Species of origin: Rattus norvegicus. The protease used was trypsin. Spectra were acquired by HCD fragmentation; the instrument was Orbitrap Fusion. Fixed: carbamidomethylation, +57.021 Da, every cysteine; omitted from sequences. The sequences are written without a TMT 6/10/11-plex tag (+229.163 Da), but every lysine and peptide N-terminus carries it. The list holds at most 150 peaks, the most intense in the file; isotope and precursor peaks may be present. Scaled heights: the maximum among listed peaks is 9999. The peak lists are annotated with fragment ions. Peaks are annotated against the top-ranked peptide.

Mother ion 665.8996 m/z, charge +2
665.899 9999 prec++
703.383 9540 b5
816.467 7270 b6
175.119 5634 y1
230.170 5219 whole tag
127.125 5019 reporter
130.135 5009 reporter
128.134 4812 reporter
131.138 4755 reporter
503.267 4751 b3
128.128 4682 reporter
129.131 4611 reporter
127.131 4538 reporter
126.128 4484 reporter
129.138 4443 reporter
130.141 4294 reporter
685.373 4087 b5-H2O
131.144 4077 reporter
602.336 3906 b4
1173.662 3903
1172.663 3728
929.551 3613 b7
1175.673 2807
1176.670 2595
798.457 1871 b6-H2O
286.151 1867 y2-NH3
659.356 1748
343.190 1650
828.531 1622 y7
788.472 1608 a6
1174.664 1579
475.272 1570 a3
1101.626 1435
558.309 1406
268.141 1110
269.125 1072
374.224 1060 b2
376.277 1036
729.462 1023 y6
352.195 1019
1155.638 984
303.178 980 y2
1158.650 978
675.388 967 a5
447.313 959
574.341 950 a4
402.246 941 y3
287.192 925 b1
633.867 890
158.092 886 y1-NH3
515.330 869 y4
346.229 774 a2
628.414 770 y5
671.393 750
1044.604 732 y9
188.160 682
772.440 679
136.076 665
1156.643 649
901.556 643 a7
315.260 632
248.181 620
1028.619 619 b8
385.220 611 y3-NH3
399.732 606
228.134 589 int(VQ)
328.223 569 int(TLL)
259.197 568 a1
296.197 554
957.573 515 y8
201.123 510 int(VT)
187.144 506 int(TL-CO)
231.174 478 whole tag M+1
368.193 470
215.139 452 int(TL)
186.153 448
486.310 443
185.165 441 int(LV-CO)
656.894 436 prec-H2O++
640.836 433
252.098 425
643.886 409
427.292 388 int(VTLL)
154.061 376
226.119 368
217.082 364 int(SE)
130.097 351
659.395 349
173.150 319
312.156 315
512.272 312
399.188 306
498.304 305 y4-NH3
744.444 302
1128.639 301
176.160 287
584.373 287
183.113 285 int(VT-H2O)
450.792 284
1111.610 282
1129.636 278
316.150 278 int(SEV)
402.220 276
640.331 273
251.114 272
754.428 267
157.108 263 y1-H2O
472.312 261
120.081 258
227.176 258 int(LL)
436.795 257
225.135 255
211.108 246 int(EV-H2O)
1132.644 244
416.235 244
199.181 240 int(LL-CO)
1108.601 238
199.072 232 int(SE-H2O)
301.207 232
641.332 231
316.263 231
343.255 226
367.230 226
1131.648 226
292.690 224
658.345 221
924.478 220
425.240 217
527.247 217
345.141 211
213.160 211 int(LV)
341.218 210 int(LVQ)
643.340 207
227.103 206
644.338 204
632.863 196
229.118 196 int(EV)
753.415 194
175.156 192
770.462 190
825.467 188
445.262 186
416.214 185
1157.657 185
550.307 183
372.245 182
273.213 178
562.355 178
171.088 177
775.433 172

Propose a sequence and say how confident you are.
- GSEVTLLVQR, 99%

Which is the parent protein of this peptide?
Membrane-associated guanylate kinase, WW and PDZ domain-containing protein 1 (Magi1, Q4L1J4), residues 711 to 720 (not unique: other genes encoding it, 1).